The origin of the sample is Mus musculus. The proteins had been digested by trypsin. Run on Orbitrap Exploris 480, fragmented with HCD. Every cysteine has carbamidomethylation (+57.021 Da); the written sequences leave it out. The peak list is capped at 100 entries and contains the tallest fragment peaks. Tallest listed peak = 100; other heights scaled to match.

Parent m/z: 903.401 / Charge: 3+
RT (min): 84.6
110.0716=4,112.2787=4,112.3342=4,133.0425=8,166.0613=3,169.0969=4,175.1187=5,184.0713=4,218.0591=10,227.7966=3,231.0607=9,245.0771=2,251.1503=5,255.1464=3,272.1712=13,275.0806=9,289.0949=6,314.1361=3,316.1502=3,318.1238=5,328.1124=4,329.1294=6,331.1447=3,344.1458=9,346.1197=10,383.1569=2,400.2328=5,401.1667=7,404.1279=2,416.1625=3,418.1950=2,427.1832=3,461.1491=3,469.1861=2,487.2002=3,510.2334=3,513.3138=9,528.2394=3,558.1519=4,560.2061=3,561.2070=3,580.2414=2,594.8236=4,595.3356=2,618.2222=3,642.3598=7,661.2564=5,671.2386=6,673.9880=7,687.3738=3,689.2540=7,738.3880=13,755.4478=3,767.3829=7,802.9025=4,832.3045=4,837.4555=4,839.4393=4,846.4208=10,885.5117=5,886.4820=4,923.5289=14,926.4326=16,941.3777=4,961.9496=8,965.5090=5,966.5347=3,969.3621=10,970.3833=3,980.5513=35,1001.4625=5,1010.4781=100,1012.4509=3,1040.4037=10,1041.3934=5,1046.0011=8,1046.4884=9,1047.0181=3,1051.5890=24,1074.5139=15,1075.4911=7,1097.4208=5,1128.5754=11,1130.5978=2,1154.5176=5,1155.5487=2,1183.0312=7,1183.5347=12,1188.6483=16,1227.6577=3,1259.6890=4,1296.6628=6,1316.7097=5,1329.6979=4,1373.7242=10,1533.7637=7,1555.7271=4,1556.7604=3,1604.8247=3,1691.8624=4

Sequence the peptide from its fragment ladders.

The precursor ion (m/z 903.401, charge 3+) has a neutral mass of 2707.181 Da.

For the y series, read from the C-terminus and start from water plus a proton (19.018):
y1 175.1187: +156.1009 = R
y2 272.1712: +97.0525 = P
y3 400.2328: +128.0616 = Q
y4 513.3138: +113.0810 = L/I
y5 642.3598: +129.0460 = E
y6 755.4478: +113.0880 = L/I
y8 923.5289: +168.0811 = maybe A + P; order not shown
y9 980.5513: +57.0224 = G
y10 1051.5890: +71.0377 = A
y11 1188.6483: +137.0593 = H
y12 1259.6890: +71.0407 = A
y13 1316.7097: +57.0207 = G
y14 1373.7242: +57.0145 = G
y15 1533.7637: +160.0395 = C(+57.02)
Intact peptide (MH+) less the final y ion: 1174.42 = an unresolved gap

b ladder as read from the N-terminus, with a proton (1.007) as the base:
b2 231.0607: +230.0534 = tentatively D + D
b3 344.1458: +113.0851 = L/I
b4 401.1667: +57.0209 = G
b6 618.2222: +217.0555 = maybe C(+57.02) + G; order not shown
b7 689.2540: +71.0318 = A

Joining the ladders at b 689.2540 and y 1533.7637: 486.18 = an unresolved gap

Reading, N- to C-terminus: (230.0534 Da)LG(217.0555 Da)A(486.18 Da)CGGAHAG(168.0811 Da)LELQPR (unresolved stretches are given as masses). I and L are not distinguished.

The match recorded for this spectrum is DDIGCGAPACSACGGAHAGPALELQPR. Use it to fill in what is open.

230.0534 Da is DD, whose residues add up to 230.054.
217.0555 Da is C[Carbamidomethyl]G, whose residues add up to 217.052.
486.18 Da is PAC[Carbamidomethyl]SA, whose residues add up to 486.190.
168.0811 Da is PA, whose residues add up to 168.090.
Total: 2707.190 Da calculated, 2707.181 Da from the precursor.

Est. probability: 0.99
Annotated peaks:
mz,ion
110.07,Imm-H
133.04,Imm-C(cam)
169.10,int. AP
175.12,y_1
218.06,int. GC
231.06,b_2
255.15,y_2-NH3
272.17,y_2
275.08,int. GCG
289.09,int. CGA
316.15,a_3
329.13,int. PAC
331.14,int. IGC
344.15,b_3
346.12,int. GCGA
383.16,b_4-H2O
400.23,y_3
401.17,b_4
416.16,int. PACS
487.20,int. PACSA
513.31,y_4
594.82,y_11^2
618.22,b_6
642.36,y_5
661.26,a_7
671.24,b_7-H2O
687.37,y_14^2
689.25,b_7
755.45,y_6
767.38,y_15^2
802.90,y_16^2
846.42,y_17^2
923.53,y_8
926.43,y_18^2
961.95,y_19^2
980.55,y_9
1001.46,y_20-H2O^2
1010.48,y_20^2
1046.00,y_21^2
1051.59,y_10
1074.51,y_22^2
1154.52,y_23^2
1183.03,y_24^2
1183.53,y_24^2+i
1188.65,y_11
1259.69,y_12
1316.71,y_13
1373.72,y_14
1533.76,y_15